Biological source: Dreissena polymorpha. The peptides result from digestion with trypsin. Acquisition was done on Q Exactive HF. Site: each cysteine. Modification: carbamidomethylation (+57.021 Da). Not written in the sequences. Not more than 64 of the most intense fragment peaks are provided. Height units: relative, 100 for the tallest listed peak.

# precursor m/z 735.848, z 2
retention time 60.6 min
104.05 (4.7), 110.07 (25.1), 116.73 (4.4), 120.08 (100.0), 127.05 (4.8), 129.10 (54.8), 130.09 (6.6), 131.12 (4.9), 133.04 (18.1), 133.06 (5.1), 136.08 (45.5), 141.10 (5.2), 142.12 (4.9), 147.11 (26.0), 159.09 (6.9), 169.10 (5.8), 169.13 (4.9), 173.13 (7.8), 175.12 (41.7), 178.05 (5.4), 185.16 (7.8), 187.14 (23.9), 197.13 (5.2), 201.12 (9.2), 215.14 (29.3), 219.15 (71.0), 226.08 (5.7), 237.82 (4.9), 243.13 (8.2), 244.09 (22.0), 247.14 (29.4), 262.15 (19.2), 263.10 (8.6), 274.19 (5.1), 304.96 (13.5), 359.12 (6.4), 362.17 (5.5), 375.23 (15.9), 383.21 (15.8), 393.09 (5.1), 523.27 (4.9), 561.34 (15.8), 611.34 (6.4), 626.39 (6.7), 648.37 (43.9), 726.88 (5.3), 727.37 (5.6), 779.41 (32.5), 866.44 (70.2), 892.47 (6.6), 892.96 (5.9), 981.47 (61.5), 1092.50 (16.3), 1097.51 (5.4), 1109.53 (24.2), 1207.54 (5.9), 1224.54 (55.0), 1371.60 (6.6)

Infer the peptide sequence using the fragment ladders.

Charge 2+ and m/z 735.848 put the neutral mass of the precursor at 1469.681 Da.

y ladder from the C-terminus, baseline water + proton = 19.018:
y1 175.12: +156.10 = R
y2 262.15: +87.03 = S
y3 375.23: +113.08 = L/I
y5 561.34: +186.11 = a mass that would fit S + V
y6 648.37: +87.03 = S
y7 779.41: +131.04 = M
y8 866.44: +87.03 = S
y9 981.47: +115.03 = D
y10 1109.53: +128.06 = Q
y11 1224.54: +115.01 = D
y12 1371.60: +147.06 = F
Difference between MH+ and the last y ion: 99.09 = V

b series from the N-terminal end, starting value H+ (1.007):
b2 247.14: +246.13 = a mass that would fit F + V
b3 362.17: +115.03 = D

Together the steps give VFDQDSMS<186.11>LSR, with each open stretch written as its mass. Any L could be I.

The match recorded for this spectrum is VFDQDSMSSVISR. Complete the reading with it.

186.11 = SV (calculated 186.100)
Peptide mass: 1469.682 Da (calculated).

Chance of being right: 0.99
Annotated peaks:
immonium M: 104.05
immonium F: 120.08
int(IS-CO): 173.13
y1+: 175.12
int(IS): 201.12
a2+: 219.15
int(DQ): 244.09
b2+: 247.14
y2+: 262.15
int(FD): 263.10
int(DQD): 359.12
b3+: 362.17
y3+: 375.23
y5+: 561.34
y6+: 648.37
y7+: 779.41
y8+: 866.44
y9+: 981.47
y10-NH3+: 1092.50
y10+: 1109.53
y11-NH3+: 1207.54
y11+: 1224.54
y12+: 1371.60